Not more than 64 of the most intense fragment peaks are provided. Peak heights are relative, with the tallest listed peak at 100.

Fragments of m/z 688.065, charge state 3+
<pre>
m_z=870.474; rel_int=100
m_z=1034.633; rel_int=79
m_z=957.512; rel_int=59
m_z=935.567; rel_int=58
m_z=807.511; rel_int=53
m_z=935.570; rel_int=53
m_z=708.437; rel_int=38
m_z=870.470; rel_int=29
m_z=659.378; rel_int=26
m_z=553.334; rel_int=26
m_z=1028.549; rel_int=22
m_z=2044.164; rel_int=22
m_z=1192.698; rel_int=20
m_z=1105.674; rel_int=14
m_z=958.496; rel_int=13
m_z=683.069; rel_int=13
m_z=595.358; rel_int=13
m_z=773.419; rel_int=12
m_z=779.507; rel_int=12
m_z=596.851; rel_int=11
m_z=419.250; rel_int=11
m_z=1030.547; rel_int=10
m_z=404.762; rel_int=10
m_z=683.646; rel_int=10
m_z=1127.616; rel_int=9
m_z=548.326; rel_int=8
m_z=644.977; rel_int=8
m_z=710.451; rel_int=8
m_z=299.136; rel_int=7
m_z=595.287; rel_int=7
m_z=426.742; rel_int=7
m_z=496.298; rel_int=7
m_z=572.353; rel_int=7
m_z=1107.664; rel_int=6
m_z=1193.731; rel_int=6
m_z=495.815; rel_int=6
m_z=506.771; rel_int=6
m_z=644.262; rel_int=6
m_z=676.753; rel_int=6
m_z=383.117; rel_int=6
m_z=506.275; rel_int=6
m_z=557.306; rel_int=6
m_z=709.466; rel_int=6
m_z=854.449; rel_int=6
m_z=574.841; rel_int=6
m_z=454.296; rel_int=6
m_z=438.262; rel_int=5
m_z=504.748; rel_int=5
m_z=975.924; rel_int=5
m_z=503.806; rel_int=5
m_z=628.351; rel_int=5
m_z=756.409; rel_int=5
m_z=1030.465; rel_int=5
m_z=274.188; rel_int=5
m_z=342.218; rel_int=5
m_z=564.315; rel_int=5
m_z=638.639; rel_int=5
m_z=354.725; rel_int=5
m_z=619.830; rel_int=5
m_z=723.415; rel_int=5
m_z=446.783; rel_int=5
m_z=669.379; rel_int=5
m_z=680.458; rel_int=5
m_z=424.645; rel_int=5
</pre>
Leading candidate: VRPLELVQVASPNSGQIVR
Reliability: 99%
Modifications: none; Formula: C90H156N28O27; Cleavages seen: 11 of 18; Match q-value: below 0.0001; Measured neutral mass: 2061.173 Da; Stretches of unproven order: V1-E5, G15-I17, V18-R19
Assignments:
<pre>
m_z=870.474; rel_int=100; ion=y8+
m_z=1034.633; rel_int=79; ion=b9+
m_z=957.512; rel_int=59; ion=y9+
m_z=935.567; rel_int=58; ion=b8+
m_z=807.511; rel_int=53; ion=b7+
m_z=935.570; rel_int=53; ion=unknown
m_z=708.437; rel_int=38; ion=b6+
m_z=870.470; rel_int=29; ion=unknown
m_z=659.378; rel_int=26; ion=y6+
m_z=553.334; rel_int=26; ion=b10++
m_z=1028.549; rel_int=22; ion=y10+
m_z=2044.164; rel_int=22; ion=unknown
m_z=1192.698; rel_int=20; ion=b11+
m_z=1105.674; rel_int=14; ion=b10+
m_z=958.496; rel_int=13; ion=unknown
m_z=683.069; rel_int=13; ion=unknown
m_z=595.358; rel_int=13; ion=b5+
m_z=773.419; rel_int=12; ion=y7+
m_z=779.507; rel_int=12; ion=unknown
m_z=596.851; rel_int=11; ion=b11++
m_z=419.250; rel_int=11; ion=unknown
m_z=1030.547; rel_int=10; ion=unknown
m_z=404.762; rel_int=10; ion=unknown
m_z=683.646; rel_int=10; ion=unknown
m_z=1127.616; rel_int=9; ion=y11+
m_z=548.326; rel_int=8; ion=unknown
m_z=644.977; rel_int=8; ion=unknown
m_z=710.451; rel_int=8; ion=unknown
m_z=299.136; rel_int=7; ion=internal SPN
m_z=595.287; rel_int=7; ion=unknown
m_z=426.742; rel_int=7; ion=y8-H2O++
m_z=496.298; rel_int=7; ion=unknown
m_z=572.353; rel_int=7; ion=y5+
m_z=1107.664; rel_int=6; ion=unknown
m_z=1193.731; rel_int=6; ion=unknown
m_z=495.815; rel_int=6; ion=unknown
m_z=506.771; rel_int=6; ion=unknown
m_z=644.262; rel_int=6; ion=unknown
m_z=676.753; rel_int=6; ion=unknown
m_z=383.117; rel_int=6; ion=unknown
m_z=506.275; rel_int=6; ion=unknown
m_z=557.306; rel_int=6; ion=unknown
m_z=709.466; rel_int=6; ion=unknown
m_z=854.449; rel_int=6; ion=unknown
m_z=574.841; rel_int=6; ion=unknown
m_z=454.296; rel_int=6; ion=unknown
m_z=438.262; rel_int=5; ion=unknown
m_z=504.748; rel_int=5; ion=unknown
m_z=975.924; rel_int=5; ion=unknown
m_z=503.806; rel_int=5; ion=unknown
m_z=628.351; rel_int=5; ion=y12++
m_z=756.409; rel_int=5; ion=y7-NH3+
m_z=1030.465; rel_int=5; ion=unknown
m_z=274.188; rel_int=5; ion=y2+
m_z=342.218; rel_int=5; ion=unknown
m_z=564.315; rel_int=5; ion=y11++
m_z=638.639; rel_int=5; ion=unknown
m_z=354.725; rel_int=5; ion=b6++
m_z=619.830; rel_int=5; ion=y12-NH3++
m_z=723.415; rel_int=5; ion=unknown
m_z=446.783; rel_int=5; ion=unknown
m_z=669.379; rel_int=5; ion=unknown
m_z=680.458; rel_int=5; ion=unknown
m_z=424.645; rel_int=5; ion=unknown
</pre>

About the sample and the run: Sample origin: Caulobacter vibrioides NA1000. Sample details: strain: NA1000; material: whole cells. The proteins had been digested by trypsin. Tandem mass spectra were obtained on timsTOF Pro.